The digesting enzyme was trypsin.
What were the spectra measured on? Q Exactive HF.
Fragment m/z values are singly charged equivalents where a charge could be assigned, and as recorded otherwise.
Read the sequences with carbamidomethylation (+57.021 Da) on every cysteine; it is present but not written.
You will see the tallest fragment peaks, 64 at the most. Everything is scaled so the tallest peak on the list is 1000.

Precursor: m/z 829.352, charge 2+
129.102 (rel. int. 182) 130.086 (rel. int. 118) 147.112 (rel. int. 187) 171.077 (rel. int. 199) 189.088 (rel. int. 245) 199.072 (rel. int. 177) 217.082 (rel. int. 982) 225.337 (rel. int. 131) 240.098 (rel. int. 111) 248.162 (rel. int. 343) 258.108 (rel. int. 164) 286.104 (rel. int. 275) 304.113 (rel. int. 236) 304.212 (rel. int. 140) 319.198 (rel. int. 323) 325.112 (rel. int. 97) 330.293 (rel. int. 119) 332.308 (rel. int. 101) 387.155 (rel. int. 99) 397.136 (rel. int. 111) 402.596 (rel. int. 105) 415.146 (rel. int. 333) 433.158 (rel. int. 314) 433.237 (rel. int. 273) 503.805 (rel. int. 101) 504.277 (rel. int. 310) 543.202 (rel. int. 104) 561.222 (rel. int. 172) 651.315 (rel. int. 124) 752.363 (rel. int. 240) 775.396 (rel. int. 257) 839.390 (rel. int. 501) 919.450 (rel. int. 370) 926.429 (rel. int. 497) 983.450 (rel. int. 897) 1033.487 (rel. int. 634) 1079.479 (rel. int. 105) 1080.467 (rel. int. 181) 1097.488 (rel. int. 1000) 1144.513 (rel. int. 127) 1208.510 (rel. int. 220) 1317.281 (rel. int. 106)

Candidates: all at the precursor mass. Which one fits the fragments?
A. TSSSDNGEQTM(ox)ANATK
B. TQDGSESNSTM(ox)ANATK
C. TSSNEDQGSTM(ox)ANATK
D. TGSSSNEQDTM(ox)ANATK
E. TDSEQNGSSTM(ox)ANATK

TDSEQNGSSTM(ox)ANATK, labeled E.

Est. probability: 99%
Assignments: 129.102 (y1-H2O), 130.086 (y1-NH3), 147.112 (y1), 189.088 (a2), 199.072 (b2-H2O), 217.082 (b2), 240.098 (internal EQ-H2O), 248.162 (y2), 258.108 (internal EQ), 286.104 (b3-H2O), 304.113 (b3), 319.198 (y3), 415.146 (b4-H2O), 433.158 (b4), 433.237 (y4), 504.277 (y5), 543.202 (b5-H2O), 561.222 (b5), 651.315 (y6), 752.363 (y7), 775.396 (y8-CH4SO), 839.390 (y8), 919.450 (y10-CH4SO), 926.429 (y9), 983.450 (y10), 1033.487 (y11-CH4SO), 1079.479 (y11-H2O), 1080.467 (y11-NH3), 1097.488 (y11), 1208.510 (y12-NH3)